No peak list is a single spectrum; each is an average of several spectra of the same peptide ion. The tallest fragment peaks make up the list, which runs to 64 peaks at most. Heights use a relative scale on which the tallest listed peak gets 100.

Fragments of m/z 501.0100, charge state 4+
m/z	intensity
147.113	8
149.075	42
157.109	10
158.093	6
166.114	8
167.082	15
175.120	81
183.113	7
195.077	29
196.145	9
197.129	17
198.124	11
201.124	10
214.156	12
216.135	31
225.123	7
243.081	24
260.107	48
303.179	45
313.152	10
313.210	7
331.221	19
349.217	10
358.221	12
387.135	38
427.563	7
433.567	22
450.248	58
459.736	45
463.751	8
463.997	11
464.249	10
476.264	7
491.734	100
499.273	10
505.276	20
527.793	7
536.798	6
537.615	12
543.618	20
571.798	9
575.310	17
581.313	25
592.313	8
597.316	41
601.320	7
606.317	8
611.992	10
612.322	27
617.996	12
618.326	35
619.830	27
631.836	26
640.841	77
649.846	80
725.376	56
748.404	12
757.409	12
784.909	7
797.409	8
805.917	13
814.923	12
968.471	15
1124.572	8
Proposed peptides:
1. MQIDSKPEELDRLDRR	near certain
Calculated mass: 2000.0109 Da | Explained intensity: 39% | Bond coverage: 10 of 15 | Source protein: Chaperone protein ClpB (clpB, P63284) | Position in protein: 403-418 | Organism: Escherichia coli | Order not shown by the fragments: M1-Q2, E9-D11, R12-D14
Identified fragments: 175.120 -> y1 | 649.846 -> y10++ | 640.841 -> y10-H2O++ | 260.107 -> b2 | 581.313 -> y14+++ | 243.081 -> b2-NH3 | 433.567 -> y10+++ | 505.276 -> y12+++ | 543.618 -> y13+++ | 331.221 -> y2 | 805.917 -> y13-H2O++ | 358.221 -> y5++ | 748.404 -> y12-H2O++ | 757.409 -> y12++ | 814.923 -> y13++ | 157.109 -> y1-H2O | 349.217 -> y5-H2O++ | 592.313 -> y9-H2O++ | 166.114 -> y2++ | 476.264 -> y11+++ | 601.320 -> y9++ | 527.793 -> y8-H2O++ | 313.210 -> y2-H2O | 158.093 -> y1-NH3 | 536.798 -> y8++

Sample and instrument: Sample species: Escherichia coli. MS/MS fragmentation: HCD.